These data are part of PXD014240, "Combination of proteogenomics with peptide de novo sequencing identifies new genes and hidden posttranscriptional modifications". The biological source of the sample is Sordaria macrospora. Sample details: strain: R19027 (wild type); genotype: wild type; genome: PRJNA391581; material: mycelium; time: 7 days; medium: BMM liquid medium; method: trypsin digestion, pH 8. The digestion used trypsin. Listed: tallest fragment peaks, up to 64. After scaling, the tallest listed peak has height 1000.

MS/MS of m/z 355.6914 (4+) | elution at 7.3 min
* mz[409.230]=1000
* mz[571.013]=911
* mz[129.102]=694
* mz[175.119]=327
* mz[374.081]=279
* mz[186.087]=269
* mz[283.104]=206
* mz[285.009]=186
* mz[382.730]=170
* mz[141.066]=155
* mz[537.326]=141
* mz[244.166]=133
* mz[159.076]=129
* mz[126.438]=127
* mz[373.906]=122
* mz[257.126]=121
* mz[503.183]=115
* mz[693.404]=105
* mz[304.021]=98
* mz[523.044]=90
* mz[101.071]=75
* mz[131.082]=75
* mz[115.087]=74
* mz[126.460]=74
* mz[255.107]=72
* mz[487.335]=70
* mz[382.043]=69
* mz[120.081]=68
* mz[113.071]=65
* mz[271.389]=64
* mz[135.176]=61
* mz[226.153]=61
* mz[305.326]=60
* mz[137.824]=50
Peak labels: 175.119 -> y1, 186.087 -> b3, 257.126 -> b4, 382.730 -> y7 2+, 409.230 -> y3, 537.326 -> y4
Match: GGAANIGDAGVKPHR, probability 99%
PTMs: none | Molecular formula: C59H98N22O19 | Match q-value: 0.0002 | Taxon: Sordaria macrospora | Neutral mass: 1418.736 Da | Order not shown by the fragments: G1-A3, N5-D8, A9-V11, P13-H14